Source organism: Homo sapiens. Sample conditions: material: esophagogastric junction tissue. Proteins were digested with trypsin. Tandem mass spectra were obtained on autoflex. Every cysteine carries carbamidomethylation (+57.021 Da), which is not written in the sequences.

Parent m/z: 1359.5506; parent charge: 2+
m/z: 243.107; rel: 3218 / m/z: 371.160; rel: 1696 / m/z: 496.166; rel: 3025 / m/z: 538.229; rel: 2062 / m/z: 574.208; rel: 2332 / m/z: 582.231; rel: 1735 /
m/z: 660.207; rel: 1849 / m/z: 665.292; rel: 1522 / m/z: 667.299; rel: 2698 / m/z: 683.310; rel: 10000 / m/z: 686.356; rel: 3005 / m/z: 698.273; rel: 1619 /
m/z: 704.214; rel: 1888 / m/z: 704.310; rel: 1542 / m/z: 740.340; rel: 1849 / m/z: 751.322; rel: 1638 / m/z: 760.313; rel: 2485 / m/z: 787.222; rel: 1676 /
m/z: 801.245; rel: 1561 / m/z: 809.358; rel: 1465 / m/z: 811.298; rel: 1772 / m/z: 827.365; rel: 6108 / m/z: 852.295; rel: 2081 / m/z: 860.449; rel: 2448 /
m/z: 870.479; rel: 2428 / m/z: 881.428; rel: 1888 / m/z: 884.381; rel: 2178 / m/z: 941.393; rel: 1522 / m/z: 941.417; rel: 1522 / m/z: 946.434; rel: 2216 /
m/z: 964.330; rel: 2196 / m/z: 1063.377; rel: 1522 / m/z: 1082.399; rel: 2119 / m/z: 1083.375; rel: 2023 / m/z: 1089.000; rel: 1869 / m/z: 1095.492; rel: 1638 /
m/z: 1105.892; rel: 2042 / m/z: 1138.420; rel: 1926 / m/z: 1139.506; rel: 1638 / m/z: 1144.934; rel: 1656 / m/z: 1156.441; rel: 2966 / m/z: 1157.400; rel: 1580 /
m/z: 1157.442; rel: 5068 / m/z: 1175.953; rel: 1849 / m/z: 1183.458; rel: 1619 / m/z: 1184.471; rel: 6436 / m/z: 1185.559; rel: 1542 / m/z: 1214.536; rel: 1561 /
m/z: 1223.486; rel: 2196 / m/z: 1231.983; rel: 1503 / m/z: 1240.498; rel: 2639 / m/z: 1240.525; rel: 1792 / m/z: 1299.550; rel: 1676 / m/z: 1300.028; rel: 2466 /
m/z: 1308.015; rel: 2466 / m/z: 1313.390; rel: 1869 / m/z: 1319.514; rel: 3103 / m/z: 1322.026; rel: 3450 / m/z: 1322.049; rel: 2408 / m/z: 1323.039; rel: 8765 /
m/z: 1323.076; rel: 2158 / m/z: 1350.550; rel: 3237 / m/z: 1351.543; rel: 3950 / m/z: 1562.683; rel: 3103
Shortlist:
* QGGAGPSQGSGGGTGGSVYTEDNDDDLYG 0.85
* something unlisted 0.15
Precursor mass error: -3.5 ppm; Share of listed intensity explained: 31%; Protein match: Transitional endoplasmic reticulum ATPase (VCP, P55072); Protein's organism: Homo sapiens; Order not fixed by the main ion series: Q1-G3, A4-G5, P6-Q8, G13-V18, T20-D22, N23-D24, D25-G29
Assignments: {"243.107": "b3", "371.160": "b5", "538.229": "b7-NH3", "582.231": "y5", "665.292": "b8-H2O", "683.310": "b8", "740.340": "b9", "809.358": "b10-H2O", "811.298": "y7", "827.365": "b10", "884.381": "b11", "941.417": "b12", "1138.420": "y10-H2O", "1156.441": "y10", "1319.514": "y11", "1350.550": "precursor-H2O(2+)", "1562.683": "b19"}